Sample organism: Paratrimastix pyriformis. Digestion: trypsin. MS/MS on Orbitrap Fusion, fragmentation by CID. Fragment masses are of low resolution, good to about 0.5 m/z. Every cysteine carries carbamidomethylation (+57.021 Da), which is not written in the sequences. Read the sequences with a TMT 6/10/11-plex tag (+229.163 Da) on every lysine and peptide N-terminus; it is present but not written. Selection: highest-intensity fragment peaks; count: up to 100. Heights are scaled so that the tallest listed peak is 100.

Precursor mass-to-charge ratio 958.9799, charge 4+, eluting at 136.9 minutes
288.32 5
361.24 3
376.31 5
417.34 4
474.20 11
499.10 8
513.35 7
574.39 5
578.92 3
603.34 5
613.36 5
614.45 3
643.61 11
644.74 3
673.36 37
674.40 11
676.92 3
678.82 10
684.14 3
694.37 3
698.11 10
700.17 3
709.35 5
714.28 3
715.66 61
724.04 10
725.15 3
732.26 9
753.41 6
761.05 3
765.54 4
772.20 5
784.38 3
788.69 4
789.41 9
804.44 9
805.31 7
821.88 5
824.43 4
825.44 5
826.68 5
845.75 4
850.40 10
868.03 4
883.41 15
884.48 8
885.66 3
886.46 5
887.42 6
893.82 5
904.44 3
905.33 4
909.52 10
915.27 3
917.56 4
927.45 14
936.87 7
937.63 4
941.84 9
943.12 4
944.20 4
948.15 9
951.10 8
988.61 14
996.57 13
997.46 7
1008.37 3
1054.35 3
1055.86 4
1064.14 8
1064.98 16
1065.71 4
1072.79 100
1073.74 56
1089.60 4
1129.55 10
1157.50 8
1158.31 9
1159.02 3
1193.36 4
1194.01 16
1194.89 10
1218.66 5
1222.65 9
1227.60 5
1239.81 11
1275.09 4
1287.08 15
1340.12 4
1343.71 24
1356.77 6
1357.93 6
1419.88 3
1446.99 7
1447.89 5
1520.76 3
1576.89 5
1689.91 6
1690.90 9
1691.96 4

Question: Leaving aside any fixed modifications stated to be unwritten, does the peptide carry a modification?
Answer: Negative.

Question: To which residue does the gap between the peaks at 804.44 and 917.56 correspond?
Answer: Taking the difference yields 113.12, in agreement with leucine or isoleucine (L/I), residue mass 113.08.

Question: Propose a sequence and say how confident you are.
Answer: ESQVPILCEAYGIPCTHSDPFTLAICMHK - confident, 99%

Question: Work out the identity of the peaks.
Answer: y1 (376.31) | y2 (513.35) | y4 (804.44) | y5 (917.56) | y6 (988.61) | y10^2 (724.04) | y14^2 (944.20) | y16^2 (1072.79) | y16^3 (715.66) | y17^2 (1129.55) | y18^2 (1157.50) | y20^3 (850.40) | b3 (574.39) | b4 (673.36) | b6 (883.41) | b7 (996.57) | b10 (1356.77) | b10^2 (678.82) | b12 (1576.89) | b13 (1689.91) | b19^2 (1194.01) | b4 iso1 (674.40) | b6 iso1 (884.48) | b7 iso1 (997.46) | b10 iso1 (1357.93)

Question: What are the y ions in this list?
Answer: y1, y2, y4, y5, y6, y10, y14, y16, y17, y18 and y20.

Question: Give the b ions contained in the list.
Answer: b3, b4, b6, b7, b10, b12, b13 and b19.

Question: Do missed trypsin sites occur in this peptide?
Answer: No missed sites.

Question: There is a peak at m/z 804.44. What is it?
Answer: The ion y4 accounts for m/z 804.44: the last 4 residues (CMHK), charge 1+.